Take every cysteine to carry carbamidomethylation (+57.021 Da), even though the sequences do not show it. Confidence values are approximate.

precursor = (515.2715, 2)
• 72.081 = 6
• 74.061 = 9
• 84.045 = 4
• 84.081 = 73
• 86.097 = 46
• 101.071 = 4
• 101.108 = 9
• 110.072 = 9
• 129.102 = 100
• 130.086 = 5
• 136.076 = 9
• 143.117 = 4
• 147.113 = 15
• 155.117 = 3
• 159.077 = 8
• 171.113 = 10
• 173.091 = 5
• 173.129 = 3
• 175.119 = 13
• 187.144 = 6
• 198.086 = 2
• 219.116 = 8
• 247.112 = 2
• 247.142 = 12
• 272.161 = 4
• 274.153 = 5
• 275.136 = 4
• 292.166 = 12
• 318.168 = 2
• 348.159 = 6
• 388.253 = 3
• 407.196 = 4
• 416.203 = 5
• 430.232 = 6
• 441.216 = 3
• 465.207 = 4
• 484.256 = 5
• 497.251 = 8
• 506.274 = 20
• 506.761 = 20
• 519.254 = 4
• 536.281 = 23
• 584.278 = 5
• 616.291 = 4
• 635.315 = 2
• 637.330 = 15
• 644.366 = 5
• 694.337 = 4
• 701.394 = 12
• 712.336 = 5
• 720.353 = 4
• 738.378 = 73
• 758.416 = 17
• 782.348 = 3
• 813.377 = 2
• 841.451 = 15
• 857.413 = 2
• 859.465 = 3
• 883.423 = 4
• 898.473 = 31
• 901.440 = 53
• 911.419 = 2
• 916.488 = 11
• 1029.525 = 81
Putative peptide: KYTTPTYR - very strong
Molecular formula: C47H72N12O14
Error: -0.6 ppm
Backbone bonds with an ion: 5 of 7
Ions assigned: 74.061 -> T immonium, 84.081 -> K-NH3 immonium, 101.108 -> a1, 136.076 -> Y immonium, 175.119 -> y1, 274.153 -> b2-H2O, 275.136 -> b2-NH3, 292.166 -> b2, 506.761 -> p-NH3 2+, 519.254 -> y4-NH3, 536.281 -> y4, 637.330 -> y5, 738.378 -> y6, 883.423 -> y7-H2O, 901.440 -> y7

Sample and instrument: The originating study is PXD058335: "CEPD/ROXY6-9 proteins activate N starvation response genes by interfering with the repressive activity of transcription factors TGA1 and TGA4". The sample was obtained from Arabidopsis thaliana. Experimental condition: strain: Col-0; material: root; treatment: biotin 150 µM, 1 h; extract: streptavidin pull-down of biotinylated proteins. Protease for the digest: trypsin. The measurements were made on Q Exactive HF. Fragment m/z values are singly charged equivalents where a charge could be assigned, and as recorded otherwise.